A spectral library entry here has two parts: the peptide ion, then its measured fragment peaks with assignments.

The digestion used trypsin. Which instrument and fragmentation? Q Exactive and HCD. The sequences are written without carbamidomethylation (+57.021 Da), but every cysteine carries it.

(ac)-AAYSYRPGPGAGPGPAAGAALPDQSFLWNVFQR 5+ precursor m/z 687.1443
	271.139; 6 (internal-AAGA)
	284.102; 7
	286.149; 7 (y2-NH3)
	303.144; 7
	303.177; 16 (y2)
	320.161; 15 (a3)
	323.170; 7 (internal-PGPA)
	341.145; 46 (internal-PDQ)
	348.154; 23 (b3)
	380.192; 11 (internal-PGPGA)
	407.203; 13 (internal-SYR)
	410.167; 29
	417.175; 7 (b4-H2O)
	428.176; 16 (internal-PDQS)
	433.219; 15 (y3-NH3)
	435.188; 8 (b4)
	450.245; 58 (y3)
	451.242; 12
	547.252; 8
	549.314; 29 (y4)
	557.234; 8
	561.275; 6
	570.269; 6 (internal-YSYR)
	574.281; 8
	580.779; 9
	593.306; 10
	607.289; 9
	616.298; 12
	646.332; 9 (y5-NH3)
	647.321; 13
	660.331; 7
	663.356; 68 (y5)
	663.815; 8 (b14-H2O^2)
	670.320; 7
	674.331; 8
	682.838; 10
	700.339; 11
	718.356; 12
	754.350; 42 (b6)
	756.366; 9
	759.374; 9
	764.374; 9
	769.385; 12
	799.886; 7
	800.391; 9
	830.421; 8
	832.410; 8 (y6-NH3)
	843.415; 9
	849.437; 100 (y6)
	887.439; 8
	945.483; 9 (y28^3)
	962.520; 51 (y7)
	997.484; 12
	1006.471; 6
	1029.516; 9
	1109.582; 24 (y8)
	1133.542; 10 (b11)
	1190.556; 15 (b12)
	1196.620; 15 (y9)
	1324.673; 7 (y10)
	1325.696; 7
	1344.637; 9 (b14)
	1439.696; 10 (y11)
	1536.751; 16 (y12)
Estimated confidence: 99%